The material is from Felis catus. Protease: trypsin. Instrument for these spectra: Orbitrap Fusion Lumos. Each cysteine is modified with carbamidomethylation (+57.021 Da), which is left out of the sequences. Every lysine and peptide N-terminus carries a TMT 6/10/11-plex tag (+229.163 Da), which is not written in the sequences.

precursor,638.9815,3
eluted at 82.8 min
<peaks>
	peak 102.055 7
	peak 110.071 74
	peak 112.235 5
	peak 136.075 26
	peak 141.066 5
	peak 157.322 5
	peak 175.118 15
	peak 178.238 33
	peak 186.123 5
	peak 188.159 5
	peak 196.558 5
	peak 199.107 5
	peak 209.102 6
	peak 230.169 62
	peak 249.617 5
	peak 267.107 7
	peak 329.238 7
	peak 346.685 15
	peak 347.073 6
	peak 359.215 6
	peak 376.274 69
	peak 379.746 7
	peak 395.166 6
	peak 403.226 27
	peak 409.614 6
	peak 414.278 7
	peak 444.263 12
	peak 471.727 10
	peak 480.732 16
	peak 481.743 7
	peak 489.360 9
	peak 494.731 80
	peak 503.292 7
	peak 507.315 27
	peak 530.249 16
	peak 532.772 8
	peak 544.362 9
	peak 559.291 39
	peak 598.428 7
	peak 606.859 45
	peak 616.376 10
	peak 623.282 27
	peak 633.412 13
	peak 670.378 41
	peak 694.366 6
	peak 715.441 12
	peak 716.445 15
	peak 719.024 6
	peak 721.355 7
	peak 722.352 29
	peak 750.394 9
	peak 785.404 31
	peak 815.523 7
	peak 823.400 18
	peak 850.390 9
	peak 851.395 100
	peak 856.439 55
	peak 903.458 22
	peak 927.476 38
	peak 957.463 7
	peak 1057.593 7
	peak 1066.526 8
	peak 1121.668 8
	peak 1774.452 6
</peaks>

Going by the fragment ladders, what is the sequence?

Precursor m/z 638.9815, charge 3+, neutral mass 1913.923 Da.

y ions in order from the C-terminus, measured from water plus a proton (19.018):
y1 376.274: +357.256 = K(+229.16)
y2 507.315: +131.041 = M
y3 670.378: +163.063 = Y
y4 785.404: +115.026 = D
y5 856.439: +71.035 = A
y6 927.476: +71.037 = A
Step from the last y ion to MH+: 987.45 = a gap, not read here

b series, reading in from the N-terminus, initial value a proton (1.007):
b1 329.238: +328.231 = V with the terminal +229.16
b2 444.263: +115.025 = D
b3 559.291: +115.028 = D
b4 722.352: +163.061 = Y
b5 851.395: +129.043 = E

Joining the ladders at b 851.395 and y 927.476: 137.07 = H

The match is the peptide VDDYEHAADYMK. Its calculated mass is 1913.924 Da.

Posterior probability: 0.99
Peak labels:
102.055	imm. E
110.071	imm. H
136.075	imm. Y
209.102	HA internal
230.169	tag ion
267.107	EH internal
329.238	b1
376.274	y1
395.166	HAAD internal
444.263	b2
494.731	b6^2+
507.315	y2
530.249	b7^2+
532.772	y7^2+
559.291	b3
623.282	b9^2+
670.378	y3
694.366	a4
722.352	b4
785.404	y4
823.400	a5
851.395	b5
856.439	y5
927.476	y6